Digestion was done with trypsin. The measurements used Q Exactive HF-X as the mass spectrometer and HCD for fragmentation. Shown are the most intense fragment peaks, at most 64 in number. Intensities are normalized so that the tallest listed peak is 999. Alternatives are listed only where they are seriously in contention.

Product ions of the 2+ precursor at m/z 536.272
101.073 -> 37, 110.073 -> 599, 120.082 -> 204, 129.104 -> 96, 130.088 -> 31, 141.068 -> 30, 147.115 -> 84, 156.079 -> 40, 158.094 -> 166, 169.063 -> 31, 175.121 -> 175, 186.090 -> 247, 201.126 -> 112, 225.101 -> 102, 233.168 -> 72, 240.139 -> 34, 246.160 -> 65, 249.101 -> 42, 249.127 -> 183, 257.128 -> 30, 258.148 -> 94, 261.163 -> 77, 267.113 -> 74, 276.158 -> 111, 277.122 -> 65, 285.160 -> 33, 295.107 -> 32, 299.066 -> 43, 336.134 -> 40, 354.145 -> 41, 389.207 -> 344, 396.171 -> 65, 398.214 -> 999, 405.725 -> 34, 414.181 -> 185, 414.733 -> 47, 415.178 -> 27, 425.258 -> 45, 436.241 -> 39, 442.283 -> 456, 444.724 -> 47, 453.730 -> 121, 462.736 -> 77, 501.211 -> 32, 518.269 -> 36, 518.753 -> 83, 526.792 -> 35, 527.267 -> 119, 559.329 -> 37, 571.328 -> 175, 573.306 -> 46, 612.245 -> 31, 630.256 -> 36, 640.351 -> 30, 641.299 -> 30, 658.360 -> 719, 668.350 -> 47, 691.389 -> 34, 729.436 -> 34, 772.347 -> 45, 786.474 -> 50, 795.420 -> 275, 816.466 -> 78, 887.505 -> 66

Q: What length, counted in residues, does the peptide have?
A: 9 residues long.

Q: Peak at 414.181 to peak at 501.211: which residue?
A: The spacing of 87.030 matches serine (S), whose residue mass is 87.032.

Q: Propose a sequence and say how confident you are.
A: FEHSEPAVR
Match probability: 99%

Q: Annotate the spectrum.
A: immonium H 110.073; immonium F 120.082; y1-NH3 158.094; y1 175.121; internal HS 225.101; internal EH-H2O 249.101; a2 249.127; internal EH 267.113; b2 277.122; internal EHS-H2O 336.134; internal EHS 354.145; y7-H2O²⁺ 389.207; b3-H2O 396.171; y7²⁺ 398.214; b3 414.181; y4-NH3 425.258; y4 442.283; y8-H2O²⁺ 453.730; y8²⁺ 462.736; b4 501.211; precursor-H2O²⁺ 527.267; y5 571.328; b5-H2O 612.245; b5 630.256; y6-H2O 640.351; y6 658.360; y7 795.420

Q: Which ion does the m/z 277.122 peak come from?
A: m/z 277.122 is identified as b2, representing the first 2 residues (FE), charge 1+.